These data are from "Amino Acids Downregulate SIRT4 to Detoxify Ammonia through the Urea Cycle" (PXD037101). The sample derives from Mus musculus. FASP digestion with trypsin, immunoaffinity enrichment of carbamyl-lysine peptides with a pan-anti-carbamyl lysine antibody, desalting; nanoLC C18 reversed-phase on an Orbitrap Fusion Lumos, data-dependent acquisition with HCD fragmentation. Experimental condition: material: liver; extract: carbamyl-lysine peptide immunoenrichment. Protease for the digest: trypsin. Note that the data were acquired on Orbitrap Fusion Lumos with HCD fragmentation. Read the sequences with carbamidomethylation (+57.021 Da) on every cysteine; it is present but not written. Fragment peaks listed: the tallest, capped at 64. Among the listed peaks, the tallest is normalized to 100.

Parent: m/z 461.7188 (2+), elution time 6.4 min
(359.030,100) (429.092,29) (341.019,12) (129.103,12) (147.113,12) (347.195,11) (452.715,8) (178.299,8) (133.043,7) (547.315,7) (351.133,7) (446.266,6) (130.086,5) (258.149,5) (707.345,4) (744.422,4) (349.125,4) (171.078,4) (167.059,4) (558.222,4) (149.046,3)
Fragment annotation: y1 (147.11); y3 (347.20); y4 (446.27); y5 (547.32); y6 (707.35); y1-H2O (129.10); y1-NH3 (130.09); y2-H2O (258.15); prec-H2O²⁺ (452.72); imm(C(cam)) (133.04)
Leading candidate: QSCTVAEK
Reliability: 99%
Molecular formula: C36H63N11O15S
Calculated monoisotopic mass: 921.4226 Da
Error: +0.5 ppm
Bonds covered: 5 of 7
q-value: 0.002
Organism: Mus musculus
Order not fixed by the main ion series: Q1-S2, A6-E7